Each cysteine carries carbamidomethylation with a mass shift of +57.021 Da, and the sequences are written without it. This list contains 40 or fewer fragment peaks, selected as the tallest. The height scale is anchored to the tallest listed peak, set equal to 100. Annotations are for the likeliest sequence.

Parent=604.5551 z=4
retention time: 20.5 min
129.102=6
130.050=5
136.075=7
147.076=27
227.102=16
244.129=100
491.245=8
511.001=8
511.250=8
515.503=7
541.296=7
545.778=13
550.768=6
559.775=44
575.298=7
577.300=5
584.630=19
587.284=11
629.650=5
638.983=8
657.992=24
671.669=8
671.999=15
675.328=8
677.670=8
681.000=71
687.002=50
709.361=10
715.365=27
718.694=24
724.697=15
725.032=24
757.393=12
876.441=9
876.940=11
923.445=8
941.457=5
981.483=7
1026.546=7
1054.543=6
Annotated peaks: [(147.076, "y1"), (244.129, "y2"), (757.393, "b7"), (981.483, "b9"), (491.245, "b9++"), (559.775, "b10++"), (876.441, "b16++"), (584.630, "b16+++"), (638.983, "b17+++"), (657.992, "b18+++"), (687.002, "b19+++"), (724.697, "b20+++"), (130.050, "y1-NH3"), (227.102, "y2-NH3"), (550.768, "b10-H2O++"), (129.102, "a1"), (136.075, "imm. Y"), (725.032, "b20+++ isotope"), (876.940, "b16++ isotope")]
Shortlist:
1. [+27.9949]-KRGSGKDSHHPARTAHYGSLPQ | 0.25
2. KRGS[+27.9949]GKDSHHPARTAHYGSLPQ | 0.05
3. none of these | 0.70
Same sequence; the site is what is uncertain.

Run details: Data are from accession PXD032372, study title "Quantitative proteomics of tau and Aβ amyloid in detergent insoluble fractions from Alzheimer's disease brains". Species sampled: Homo sapiens. The sample: material: frontal cortex; clinical group: Alzheimer's disease. The proteins underwent Lys-N digestion. Instrument: Orbitrap Eclipse, HCD.